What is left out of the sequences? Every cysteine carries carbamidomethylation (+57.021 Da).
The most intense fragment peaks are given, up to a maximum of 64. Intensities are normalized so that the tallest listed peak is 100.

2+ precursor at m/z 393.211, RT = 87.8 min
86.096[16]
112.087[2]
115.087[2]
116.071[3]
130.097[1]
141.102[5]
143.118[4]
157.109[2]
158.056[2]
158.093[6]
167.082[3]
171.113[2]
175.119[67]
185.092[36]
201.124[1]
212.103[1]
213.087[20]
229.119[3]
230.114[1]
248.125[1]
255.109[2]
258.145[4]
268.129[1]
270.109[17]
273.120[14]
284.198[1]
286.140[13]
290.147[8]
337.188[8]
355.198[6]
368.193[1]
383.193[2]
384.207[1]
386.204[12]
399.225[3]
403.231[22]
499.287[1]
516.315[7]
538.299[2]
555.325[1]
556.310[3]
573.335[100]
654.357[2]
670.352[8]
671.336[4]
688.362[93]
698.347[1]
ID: PDGLLDR (99%)
PTMs: none
Chemical formula: C33H56N10O12
Calculated mass: 784.4079 Da
Matched intensity: 92%
Backbone bonds with an ion: 6 of 6
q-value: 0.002
Precursor neutral mass: 784.407 Da
Cleavage: one end was not made by the enzyme
Stretches of unproven order: none
Annotation: 175.119 y1 +R | 290.147 y2 +D | 403.231 y3 +L | 516.315 y4 +L | 573.335 y5 +G | 688.362 y6 +D | 213.087 b2 +PD | 270.109 b3 +G | 383.193 b4 +L | 157.109 y1-18 | 158.093 y1-17 | 273.120 y2-17 | 386.204 y3-17 | 499.287 y4-17 | 555.325 y5-18 | 556.310 y5-17 | 670.352 y6-18 | 671.336 y6-17 | 185.092 a2 | 355.198 a4 | 384.207 parent-18^2+ | 143.118 internal GL-28 | 171.113 internal GL | 201.124 internal LD-28 | 229.119 internal LD | 284.198 internal GLL | 286.140 internal DGL | 399.225 internal DGLL | 86.096 imm. L/I | 112.087 imm. R-17

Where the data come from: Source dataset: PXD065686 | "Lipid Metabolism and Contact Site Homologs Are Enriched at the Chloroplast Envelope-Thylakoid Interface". The material is from Lathyrus oleraceus. The sample: material: chloroplast membrane fraction; extract: sucrose gradient membrane fraction, in-gel tryptic digest. Proteolysis was carried out with trypsin. Instrument = Orbitrap Eclipse.